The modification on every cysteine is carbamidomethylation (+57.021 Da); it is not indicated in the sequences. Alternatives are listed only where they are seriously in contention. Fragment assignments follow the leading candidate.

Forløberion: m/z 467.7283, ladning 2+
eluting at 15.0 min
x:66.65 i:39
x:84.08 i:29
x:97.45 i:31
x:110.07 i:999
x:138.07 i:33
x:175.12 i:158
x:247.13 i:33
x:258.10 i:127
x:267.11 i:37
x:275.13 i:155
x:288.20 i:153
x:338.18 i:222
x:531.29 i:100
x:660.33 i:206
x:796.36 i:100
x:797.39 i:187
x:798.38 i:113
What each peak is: 175.12 = y1, 288.20 = y2, 531.29 = y4, 660.33 = y5, 797.39 = y6, 275.13 = b2, 247.13 = a2, 267.11 = int HE, 110.07 = immonium H
Putative peptide: HHENEIR [99%]
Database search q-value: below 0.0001
Precursor neutral mass: 933.442 Da

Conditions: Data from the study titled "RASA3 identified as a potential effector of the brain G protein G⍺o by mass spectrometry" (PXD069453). Organism(s): Mus musculus. Conditions of this sample: material: whole brain lysate immunoprecipitate; treatment: control IgG IP; extract: gel plug in-gel tryptic digest. The peptides come from proteins digested with trypsin. The mass spectrometer was Q Exactive Plus.